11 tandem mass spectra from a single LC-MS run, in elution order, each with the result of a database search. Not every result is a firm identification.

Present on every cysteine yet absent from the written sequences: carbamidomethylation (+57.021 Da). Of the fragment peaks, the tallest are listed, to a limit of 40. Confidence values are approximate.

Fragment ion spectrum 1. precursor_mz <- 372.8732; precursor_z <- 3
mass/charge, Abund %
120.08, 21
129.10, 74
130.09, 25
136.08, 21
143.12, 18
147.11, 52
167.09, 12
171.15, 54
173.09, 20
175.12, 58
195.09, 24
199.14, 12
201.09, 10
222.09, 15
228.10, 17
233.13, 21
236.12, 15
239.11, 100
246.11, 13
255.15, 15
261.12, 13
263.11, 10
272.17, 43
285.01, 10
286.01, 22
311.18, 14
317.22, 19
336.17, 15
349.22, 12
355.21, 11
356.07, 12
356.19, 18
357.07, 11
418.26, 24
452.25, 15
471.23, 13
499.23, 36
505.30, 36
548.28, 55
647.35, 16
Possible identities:
  THPYISTGLK (99%)
Mass error: +0.2 ppm | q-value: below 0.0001
Peak identities:
y(1)-H2O+	129.10
y(1)-NH3+	130.09
Y immonium	136.08
y(1)+	147.11
int. STG-H2O	228.10
b(2)+	239.11
int. STG	246.11
y(3)+	317.22
b(3)+	336.17
y(4)+	418.26
a(4)+	471.23
b(4)+	499.23
y(5)+	505.30

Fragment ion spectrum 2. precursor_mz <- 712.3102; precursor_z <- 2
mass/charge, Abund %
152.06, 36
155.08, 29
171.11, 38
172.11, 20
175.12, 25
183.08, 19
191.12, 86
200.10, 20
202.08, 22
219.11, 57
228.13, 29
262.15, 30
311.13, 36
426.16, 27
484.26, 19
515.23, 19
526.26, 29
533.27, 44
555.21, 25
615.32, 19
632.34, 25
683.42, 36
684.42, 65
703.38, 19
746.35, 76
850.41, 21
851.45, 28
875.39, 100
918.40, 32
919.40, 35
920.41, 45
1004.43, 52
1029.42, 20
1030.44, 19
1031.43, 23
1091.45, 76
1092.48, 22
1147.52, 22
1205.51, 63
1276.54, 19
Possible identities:
  FANSEEGYTYSR (99%)
Mass error: +0.5 ppm | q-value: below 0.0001
Peak identities:
y(1)+	175.12
a(2)+	191.12
int. NS	202.08
b(2)+	219.11
y(2)+	262.15
y(4)+	526.26
y(6)+	746.35
y(7)+	875.39
y(8)+	1004.43
y(10)+	1205.51
y(11)+	1276.54

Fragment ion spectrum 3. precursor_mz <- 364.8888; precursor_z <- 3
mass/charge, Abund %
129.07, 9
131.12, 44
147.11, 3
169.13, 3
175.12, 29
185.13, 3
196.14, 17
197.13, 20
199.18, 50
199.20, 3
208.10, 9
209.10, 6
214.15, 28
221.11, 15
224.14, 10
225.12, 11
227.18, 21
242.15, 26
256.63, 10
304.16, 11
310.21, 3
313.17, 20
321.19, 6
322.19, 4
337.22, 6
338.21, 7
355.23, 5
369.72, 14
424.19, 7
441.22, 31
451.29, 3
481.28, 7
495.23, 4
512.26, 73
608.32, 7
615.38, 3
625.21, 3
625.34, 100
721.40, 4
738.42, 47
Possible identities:
  LQIILAHER (98%)
Mass error: -0.5 ppm | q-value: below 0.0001
Peak identities:
y(1)+	175.12
int. LA	185.13
int. II-CO	199.18
int. AH	209.10
a(2)+	214.15
y(3)++	221.11
b(2)-H2O+	224.14
b(2)-NH3+	225.12
int. II	227.18
b(2)+	242.15
y(4)++	256.63
y(2)+	304.16
y(5)++	313.17
int. LAH	322.19
b(3)-H2O+	337.22
b(3)-NH3+	338.21
b(3)+	355.23
y(6)++	369.72
y(3)-NH3+	424.19
y(3)+	441.22
b(4)-NH3+	451.29
y(8)-H2O++	481.28
y(4)-NH3+	495.23
y(4)+	512.26
y(5)-NH3+	608.32
y(5)+	625.34
y(6)-NH3+	721.40
y(6)+	738.42

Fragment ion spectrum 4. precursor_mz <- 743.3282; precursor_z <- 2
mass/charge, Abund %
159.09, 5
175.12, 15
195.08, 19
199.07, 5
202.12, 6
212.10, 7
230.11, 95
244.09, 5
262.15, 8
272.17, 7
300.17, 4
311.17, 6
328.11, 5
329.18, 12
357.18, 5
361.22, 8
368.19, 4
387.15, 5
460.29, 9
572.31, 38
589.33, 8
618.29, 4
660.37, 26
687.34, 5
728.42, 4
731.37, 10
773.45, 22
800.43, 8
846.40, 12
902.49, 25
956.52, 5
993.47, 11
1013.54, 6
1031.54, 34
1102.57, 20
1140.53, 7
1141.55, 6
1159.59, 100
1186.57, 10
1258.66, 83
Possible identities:
  ESEFFDLQDEAR (90%)
Mass error: -0.1 ppm | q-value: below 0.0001
Peak identities:
y(1)+	175.12
b(2)-H2O+	199.07
b(3)-H2O+	328.11
y(5)+	618.29
y(6)+	731.37
y(7)+	846.40
y(8)+	993.47
y(9)+	1140.53
Further peaks fit a co-eluting peptide: LWDDGVIDPAQTR, 2+, precursor 743.37. Ions: y(5)+ 572.31, y(6)+ 687.34, y(7)+ 800.43, y(9)+ 956.52, y(11)+ 1186.57

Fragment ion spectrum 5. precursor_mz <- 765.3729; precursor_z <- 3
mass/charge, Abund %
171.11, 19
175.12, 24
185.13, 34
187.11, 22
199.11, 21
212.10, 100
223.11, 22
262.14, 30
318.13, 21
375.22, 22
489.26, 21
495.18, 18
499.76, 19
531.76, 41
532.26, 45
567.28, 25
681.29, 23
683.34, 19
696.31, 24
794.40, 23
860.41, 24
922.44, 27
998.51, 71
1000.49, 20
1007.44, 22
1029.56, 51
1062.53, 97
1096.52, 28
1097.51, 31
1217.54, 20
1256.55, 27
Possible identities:
  ALEYM(ox)GLQPNVPM(ox)ESINIDK (90%)
Mass error: -0.1 ppm | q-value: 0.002
Peak identities:
b(2)+	185.13
y(2)+	262.14
y(3)+	375.22
y(4)+	489.26
y(9)-CH4SO++	499.76
y(9)++	531.76
y(9)++ isotope	532.26
b(6)+	681.29
b(8)+	922.44
y(9)+	1062.53

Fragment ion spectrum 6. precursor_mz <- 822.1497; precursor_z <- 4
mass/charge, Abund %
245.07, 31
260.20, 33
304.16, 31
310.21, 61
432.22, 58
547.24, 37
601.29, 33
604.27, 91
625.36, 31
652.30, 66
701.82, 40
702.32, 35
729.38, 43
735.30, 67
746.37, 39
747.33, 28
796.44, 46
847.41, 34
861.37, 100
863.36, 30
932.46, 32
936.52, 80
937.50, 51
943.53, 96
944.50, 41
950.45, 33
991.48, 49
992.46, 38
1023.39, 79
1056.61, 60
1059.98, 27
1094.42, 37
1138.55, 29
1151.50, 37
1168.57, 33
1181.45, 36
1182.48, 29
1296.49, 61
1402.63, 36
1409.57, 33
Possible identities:
  TEKGEMANPPIPVYDTSGPYSDPDVHIDLK (60%)
Peak identities:
y(2)+	260.20
y(5)+	625.36
b(7)+	747.33
b(8)+	861.37
y(8)+	936.52
b(11)+	1168.57

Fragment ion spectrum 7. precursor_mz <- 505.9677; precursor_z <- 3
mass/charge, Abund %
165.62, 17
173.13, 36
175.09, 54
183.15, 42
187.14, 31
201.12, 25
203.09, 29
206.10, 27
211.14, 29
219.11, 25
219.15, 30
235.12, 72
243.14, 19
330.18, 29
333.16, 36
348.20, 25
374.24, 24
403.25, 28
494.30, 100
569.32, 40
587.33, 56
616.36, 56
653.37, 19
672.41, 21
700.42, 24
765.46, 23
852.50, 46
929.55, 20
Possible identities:
  RVFPSLTVLENLK (90%)
Mass error: -0.5 ppm | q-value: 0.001
Peak identities:
y(4)-H2O++	243.14
y(3)+	374.24
b(3)+	403.25
b(5)-H2O+	569.32
b(5)+	587.33
y(5)+	616.36
a(6)+	672.41
b(6)+	700.42
y(8)+	929.55

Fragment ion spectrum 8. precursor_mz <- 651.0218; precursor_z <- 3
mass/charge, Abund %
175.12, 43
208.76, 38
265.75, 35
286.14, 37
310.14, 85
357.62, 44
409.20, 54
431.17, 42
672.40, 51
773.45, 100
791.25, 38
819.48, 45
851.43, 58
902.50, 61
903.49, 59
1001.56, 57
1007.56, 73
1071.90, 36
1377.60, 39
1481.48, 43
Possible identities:
  SQGGLPPDVVVETEAAILR (90%)
Mass error: +0.7 ppm | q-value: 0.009
Peak identities:
y(1)+	175.12
int. PPD	310.14
int. PPDV	409.20
int. ETEA	431.17
y(6)+	672.40
y(7)+	773.45
b(9)+	851.43
y(8)+	902.50
y(9)+	1001.56

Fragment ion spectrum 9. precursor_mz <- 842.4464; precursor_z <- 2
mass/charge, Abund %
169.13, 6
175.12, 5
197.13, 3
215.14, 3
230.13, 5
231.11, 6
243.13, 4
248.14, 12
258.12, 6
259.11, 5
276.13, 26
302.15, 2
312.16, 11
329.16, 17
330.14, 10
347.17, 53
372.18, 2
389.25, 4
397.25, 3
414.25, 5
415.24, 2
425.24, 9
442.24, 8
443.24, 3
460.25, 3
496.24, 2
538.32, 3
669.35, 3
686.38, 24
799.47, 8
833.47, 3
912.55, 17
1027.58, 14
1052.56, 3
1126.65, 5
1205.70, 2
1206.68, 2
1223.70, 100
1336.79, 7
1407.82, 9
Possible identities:
  LEEFLSGILSVYGEK (90%)
Mass error: +0.9 ppm | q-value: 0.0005
Peak identities:
a(2)+	215.14
b(2)+	243.13
b(3)+	372.18
y(4)+	496.24
y(10)+	1052.56
Further peaks fit a co-eluting peptide: QFALPVDIIPAETIR, 2+, precursor 841.98. Ions: y(1)+ 175.12, b(2)+ 276.13, b(3)+ 347.17, y(3)+ 389.25, b(4)+ 460.25, y(6)+ 686.38, y(7)+ 799.47, y(8)+ 912.55, y(9)+ 1027.58, y(10)+ 1126.65, y(11)+ 1223.70, y(12)+ 1336.79, y(13)+ 1407.82

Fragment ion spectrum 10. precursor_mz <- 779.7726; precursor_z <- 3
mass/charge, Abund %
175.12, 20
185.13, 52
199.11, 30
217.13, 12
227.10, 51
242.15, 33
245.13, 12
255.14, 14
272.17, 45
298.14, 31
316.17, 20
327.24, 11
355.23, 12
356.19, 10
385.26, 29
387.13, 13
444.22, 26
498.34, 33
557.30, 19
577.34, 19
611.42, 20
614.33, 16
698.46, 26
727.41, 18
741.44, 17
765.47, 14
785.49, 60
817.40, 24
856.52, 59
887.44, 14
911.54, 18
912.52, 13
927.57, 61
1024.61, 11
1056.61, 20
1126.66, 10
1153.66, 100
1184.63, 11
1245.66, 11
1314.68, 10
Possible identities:
  LALPFAQLGLCPEAASSLLLPR (99%)
Mass error: +1.4 ppm | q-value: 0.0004
Peak identities:
y(1)+	175.12
b(2)+	185.13
int. PE-CO	199.11
int. PF-CO	217.13
int. PE	227.10
int. QL	242.15
int. PF	245.13
y(2)-NH3+	255.14
y(2)+	272.17
int. PEA	298.14
int. PFA	316.17
y(3)+	385.26
int. CPE	387.13
int. PFAQ	444.22
y(4)+	498.34
y(11)++	577.34
y(5)+	611.42
int. PFAQLG	614.33
y(6)+	698.46
b(7)+	741.44
y(7)+	785.49
y(8)+	856.52
b(9)+	911.54
y(9)+	927.57
b(10)+	1024.61
y(10)+	1056.61
y(11)+	1153.66
b(11)+	1184.63

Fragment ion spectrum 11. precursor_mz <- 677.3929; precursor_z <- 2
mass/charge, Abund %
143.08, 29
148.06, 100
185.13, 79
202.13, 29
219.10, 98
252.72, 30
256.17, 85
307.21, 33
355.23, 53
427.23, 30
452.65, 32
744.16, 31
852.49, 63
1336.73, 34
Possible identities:
  IAAVIGAAANVIAAE (90%)
Mass error: +3.6 ppm | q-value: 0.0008
Peak identities:
int. AA	143.08
y(1)+	148.06
b(2)+	185.13
y(2)+	219.10
b(3)+	256.17
b(4)+	355.23
b(10)+	852.49

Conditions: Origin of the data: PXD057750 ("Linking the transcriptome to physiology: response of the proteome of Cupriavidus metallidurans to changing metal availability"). Origin (species): Cupriavidus metallidurans CH34. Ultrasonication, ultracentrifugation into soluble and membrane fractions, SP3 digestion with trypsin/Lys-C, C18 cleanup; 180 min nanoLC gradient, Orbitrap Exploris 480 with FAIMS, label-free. The sample: medium: Tris-buffered mineral salt medium with sodium gluconate. Protease: trypsin. Acquisition details: instrument Orbitrap Exploris 480, fragmentation HCD.